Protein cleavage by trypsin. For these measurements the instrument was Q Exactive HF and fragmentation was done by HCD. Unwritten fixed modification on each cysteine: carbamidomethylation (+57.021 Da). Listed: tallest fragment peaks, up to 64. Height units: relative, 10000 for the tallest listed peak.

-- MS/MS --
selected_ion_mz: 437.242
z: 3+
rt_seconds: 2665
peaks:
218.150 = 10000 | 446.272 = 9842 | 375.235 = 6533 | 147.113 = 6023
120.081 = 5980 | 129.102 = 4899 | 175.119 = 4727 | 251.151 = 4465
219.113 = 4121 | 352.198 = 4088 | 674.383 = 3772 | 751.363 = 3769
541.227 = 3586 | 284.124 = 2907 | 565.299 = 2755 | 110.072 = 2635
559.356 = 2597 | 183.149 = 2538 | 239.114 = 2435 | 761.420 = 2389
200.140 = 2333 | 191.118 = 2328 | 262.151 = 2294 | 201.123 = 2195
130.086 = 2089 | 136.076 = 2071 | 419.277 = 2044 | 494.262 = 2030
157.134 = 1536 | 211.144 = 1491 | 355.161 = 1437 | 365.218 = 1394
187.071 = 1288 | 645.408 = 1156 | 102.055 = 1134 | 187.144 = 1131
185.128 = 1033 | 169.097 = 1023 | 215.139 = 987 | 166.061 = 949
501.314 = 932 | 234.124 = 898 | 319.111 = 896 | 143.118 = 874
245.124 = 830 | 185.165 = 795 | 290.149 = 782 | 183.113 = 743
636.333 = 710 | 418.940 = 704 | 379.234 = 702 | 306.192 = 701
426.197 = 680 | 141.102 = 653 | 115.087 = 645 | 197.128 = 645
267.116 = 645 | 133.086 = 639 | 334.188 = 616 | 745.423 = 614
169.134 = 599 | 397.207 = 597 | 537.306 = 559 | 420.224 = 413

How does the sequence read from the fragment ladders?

Precursor at m/z 437.242 and 3+, hence neutral mass 1308.704 Da.

y-ion ladder, read starting at the C-terminus, from H2O plus a proton (19.018):
y1 175.119: +156.101 = R
y2 262.151: +87.032 = S
y3 375.235: +113.084 = L/I
y4 446.272: +71.037 = A
y5 559.356: +113.084 = L/I
y6 674.383: +115.027 = D
y7 745.423: +71.040 = A
Mass difference, last y ion to MH+: 564.29 = an unread stretch

The b ions, taken from the N-terminus, build up from a proton (1.007):
b2 211.144: +210.137 = a gap that fits L/I + P (order open)
b4 379.234: +168.090 = a gap that fits A + P (order open)
b5 494.262: +115.028 = D
b6 565.299: +71.037 = A
b7 636.333: +71.034 = A
b8 751.363: +115.030 = D

Partial sequence: [210.137][168.090]DAADLALSR. L = Leu or Ile.

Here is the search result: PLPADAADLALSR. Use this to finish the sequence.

210.137: PL, 210.137 by calculation
168.090: PA, 168.090 by calculation
The whole peptide comes to 1308.704 Da, against 1308.704 measured.

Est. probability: 0.99
Marked peaks: 446.272 -> y4; 375.235 -> y3; 175.119 -> y1; 674.383 -> y6; 751.363 -> b8; 541.227 -> internal PADAAD; 284.124 -> internal PAD; 565.299 -> b6; 559.356 -> y5; 183.149 -> a2; 262.151 -> y2; 494.262 -> b5; 211.144 -> b2; 355.161 -> internal PADA; 245.124 -> y2-NH3; 636.333 -> b7; 379.234 -> b4; 426.197 -> internal PADAA; 745.423 -> y7; 397.207 -> internal LPAD; 537.306 -> a6